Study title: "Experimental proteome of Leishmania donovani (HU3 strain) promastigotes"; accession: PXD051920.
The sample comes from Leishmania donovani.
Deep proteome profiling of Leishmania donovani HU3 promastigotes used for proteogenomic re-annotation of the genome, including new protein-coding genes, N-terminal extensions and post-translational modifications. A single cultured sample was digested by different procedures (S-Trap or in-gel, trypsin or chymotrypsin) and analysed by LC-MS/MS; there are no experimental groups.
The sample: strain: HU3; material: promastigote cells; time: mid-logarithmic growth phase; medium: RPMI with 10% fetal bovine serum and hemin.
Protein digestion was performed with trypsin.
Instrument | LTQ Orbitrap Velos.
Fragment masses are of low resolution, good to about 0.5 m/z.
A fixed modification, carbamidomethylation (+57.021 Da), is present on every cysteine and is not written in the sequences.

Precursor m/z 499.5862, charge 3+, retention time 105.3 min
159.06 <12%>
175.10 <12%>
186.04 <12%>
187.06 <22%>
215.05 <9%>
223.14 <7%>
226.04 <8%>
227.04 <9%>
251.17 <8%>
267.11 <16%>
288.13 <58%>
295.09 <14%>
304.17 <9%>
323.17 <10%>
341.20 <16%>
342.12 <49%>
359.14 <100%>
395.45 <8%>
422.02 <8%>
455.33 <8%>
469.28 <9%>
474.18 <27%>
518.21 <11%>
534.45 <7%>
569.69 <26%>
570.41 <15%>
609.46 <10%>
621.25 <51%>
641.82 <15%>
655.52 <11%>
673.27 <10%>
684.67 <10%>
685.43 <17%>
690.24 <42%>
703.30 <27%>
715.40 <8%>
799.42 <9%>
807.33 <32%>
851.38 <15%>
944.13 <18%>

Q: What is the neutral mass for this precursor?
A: 1495.737 Da, the result of (m/z minus 1.00728) times 3.

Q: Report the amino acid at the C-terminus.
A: Arginine [R].

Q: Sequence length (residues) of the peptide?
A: 12 residues in total.

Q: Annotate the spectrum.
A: 159.06: imm W, 175.10: y1, 226.04: b2-H2O, 227.04: b2-NH3, 288.13: y2, 359.14: b3, 474.18: y4, 569.69: y9++, 621.25: y5, 673.27: b6-NH3, 684.67: y11++, 690.24: b6, 807.33: y6

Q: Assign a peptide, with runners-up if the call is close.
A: KDDPPHWFGELR [0.99]

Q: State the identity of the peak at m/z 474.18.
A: m/z 474.18 = y4; the last 4 residues (GELR), charge 1+.

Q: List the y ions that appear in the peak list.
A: y1, y2, y4, y5, y6, y9 and y11.

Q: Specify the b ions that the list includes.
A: b3 and b6.

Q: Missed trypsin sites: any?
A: Uncut after K1; total 1.